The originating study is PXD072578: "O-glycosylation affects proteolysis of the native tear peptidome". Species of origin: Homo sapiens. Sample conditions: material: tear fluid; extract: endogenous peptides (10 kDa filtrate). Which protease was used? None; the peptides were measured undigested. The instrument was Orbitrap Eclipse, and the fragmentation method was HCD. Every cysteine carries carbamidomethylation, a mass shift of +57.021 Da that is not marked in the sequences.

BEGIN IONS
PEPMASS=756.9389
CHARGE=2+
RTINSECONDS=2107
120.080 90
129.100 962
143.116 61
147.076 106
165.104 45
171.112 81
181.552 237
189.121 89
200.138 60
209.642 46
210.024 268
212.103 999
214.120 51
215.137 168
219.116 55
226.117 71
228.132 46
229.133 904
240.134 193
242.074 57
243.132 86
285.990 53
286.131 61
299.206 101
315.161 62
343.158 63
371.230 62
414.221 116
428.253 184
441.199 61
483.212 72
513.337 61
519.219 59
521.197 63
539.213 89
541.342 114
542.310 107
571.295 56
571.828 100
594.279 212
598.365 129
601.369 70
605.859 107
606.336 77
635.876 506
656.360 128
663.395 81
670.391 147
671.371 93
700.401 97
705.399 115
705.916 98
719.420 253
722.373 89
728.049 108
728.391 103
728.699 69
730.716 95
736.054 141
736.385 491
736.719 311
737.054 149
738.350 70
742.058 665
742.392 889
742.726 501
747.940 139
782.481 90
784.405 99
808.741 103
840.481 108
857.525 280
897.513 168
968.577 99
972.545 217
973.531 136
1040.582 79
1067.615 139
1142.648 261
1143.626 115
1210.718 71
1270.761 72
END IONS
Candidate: LEKGLDGAKKAVGGLG, probability 0.99
PTMs: none; Precursor mass error: -2.6 ppm; Matched intensity: 27%; Bond coverage: 11 of 15; From protein: Dermcidin (DCD, P81605); Residues: 66-81; Order not shown by the fragments: G7-A8, K10-V12
Explained peaks:
y2+ +LG: 189.12
y7+: 601.37
y10+ +GAK: 857.53
y11+ +D: 972.55
y13+ +GL: 1142.65
y13++: 571.83
y14+ +K: 1270.76
y14++: 635.88
y15++ +E: 700.40
b2+ +LE: 243.13
b3+ +K: 371.23
b4+ +G: 428.25
b5+ +L: 541.34
b6+ +D: 656.36
b8+ +GA: 784.41
b12+: 1210.72
b12++: 605.86
b15++ +GGL: 719.42
y2-H2O+: 171.11
y3-H2O+: 228.13
y10-NH3+: 840.48
y12-H2O+: 1067.62
a2+: 215.14
a5+: 513.34
precursor-H2O++: 747.94
VGG internal: 214.12
KGL internal: 299.21
GLDG internal: 343.16